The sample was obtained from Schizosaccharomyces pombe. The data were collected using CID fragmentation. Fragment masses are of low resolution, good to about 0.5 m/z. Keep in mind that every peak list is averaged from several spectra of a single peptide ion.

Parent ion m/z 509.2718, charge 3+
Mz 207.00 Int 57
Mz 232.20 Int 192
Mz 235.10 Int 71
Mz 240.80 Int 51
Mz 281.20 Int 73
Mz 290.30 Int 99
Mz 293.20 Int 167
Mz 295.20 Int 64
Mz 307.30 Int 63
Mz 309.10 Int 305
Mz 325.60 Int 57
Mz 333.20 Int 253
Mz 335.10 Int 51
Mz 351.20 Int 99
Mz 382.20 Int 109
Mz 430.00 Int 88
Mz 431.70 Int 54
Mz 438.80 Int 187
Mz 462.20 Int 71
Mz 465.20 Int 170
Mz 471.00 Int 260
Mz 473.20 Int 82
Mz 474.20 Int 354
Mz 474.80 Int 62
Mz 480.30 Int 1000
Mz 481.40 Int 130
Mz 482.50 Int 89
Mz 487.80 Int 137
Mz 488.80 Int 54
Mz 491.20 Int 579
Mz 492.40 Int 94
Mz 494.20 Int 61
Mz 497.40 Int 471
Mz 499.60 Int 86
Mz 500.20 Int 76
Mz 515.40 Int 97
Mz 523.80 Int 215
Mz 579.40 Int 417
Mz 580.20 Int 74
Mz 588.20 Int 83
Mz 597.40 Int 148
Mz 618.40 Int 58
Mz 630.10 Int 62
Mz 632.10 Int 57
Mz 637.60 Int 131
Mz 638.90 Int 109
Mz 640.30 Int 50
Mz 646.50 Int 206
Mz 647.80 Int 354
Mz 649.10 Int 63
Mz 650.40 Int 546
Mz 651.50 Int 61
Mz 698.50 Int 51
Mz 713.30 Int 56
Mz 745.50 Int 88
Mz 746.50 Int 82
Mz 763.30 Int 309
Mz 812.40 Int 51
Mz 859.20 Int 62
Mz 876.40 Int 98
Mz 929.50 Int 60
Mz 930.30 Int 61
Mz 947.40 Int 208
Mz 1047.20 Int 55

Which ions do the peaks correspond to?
{"y2": 232.20, "b2": 235.10, "y4++": 240.80, "y5++": 290.30, "y3": 333.20, "y7++ or b7++": 382.20, "b8-H2O++": 430.00, "y8++": 431.70, "b8++": 438.80, "y4-H2O": 462.20, "b9++": 474.20, "y4": 480.30, "y4 isotope": 481.40, "b10++": 523.80, "y5": 579.40, "b11++": 597.40, "y12-H2O++": 637.60, "b12-H2O++": 638.90, "y12++": 646.50, "b12++": 647.80, "y6": 650.40, "y6 isotope": 651.50, "b7": 763.30, "b8": 876.40, "b9-H2O": 929.50, "b9": 947.40}

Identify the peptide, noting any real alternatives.
AYSDLNVLAVFTGR (prob. 0.99)